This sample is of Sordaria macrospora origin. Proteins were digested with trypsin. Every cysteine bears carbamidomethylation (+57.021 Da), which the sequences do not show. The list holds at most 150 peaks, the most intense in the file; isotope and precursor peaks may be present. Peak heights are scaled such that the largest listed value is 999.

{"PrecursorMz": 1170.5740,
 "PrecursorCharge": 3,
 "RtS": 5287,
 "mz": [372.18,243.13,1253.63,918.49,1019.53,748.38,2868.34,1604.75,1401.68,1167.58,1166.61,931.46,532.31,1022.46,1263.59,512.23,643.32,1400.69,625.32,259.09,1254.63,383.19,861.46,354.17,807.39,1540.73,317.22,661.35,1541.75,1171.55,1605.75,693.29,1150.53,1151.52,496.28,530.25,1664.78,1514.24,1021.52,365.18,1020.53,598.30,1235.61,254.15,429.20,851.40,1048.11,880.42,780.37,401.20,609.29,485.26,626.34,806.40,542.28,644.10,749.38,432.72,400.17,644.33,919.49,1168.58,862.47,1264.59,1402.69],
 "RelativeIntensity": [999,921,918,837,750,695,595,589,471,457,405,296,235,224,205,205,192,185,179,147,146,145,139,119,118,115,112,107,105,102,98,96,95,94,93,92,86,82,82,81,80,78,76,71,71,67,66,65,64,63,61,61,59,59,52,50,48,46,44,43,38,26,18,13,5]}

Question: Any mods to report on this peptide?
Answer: Yes. Present: oxidation on M19.

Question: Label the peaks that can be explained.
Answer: 259.09 [int(EE)] | 317.22 [y3] | 354.17 [b3-H2O] | 372.18 [b3] | 401.20 [int(ELGT)] | 429.20 [int(EELG)] | 485.26 [b4] | 532.31 [y5] | 542.28 [b5] | 625.32 [b6-H2O] | 643.32 [b6] | 644.33 [b6 isotope] | 661.35 [y6] | 748.38 [y7] | 749.38 [y7 isotope] | 861.46 [y8] | 862.47 [y8 isotope] | 918.49 [y9] | 919.49 [y9 isotope] | 1019.53 [y10] | 1020.53 [y10 isotope] | 1166.61 [y11] | 1235.61 [y12-H2O] | 1253.63 [y12] | 1254.63 [y12 isotope] | 1400.69 [y13] | 1604.75 [y15] | 1605.75 [y15 isotope] | 1664.78 [b15]

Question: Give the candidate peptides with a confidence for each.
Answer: LEELGTPGTWNHITDQIGM[Oxidation]FSFTGLSESQVAK (prob. 99%)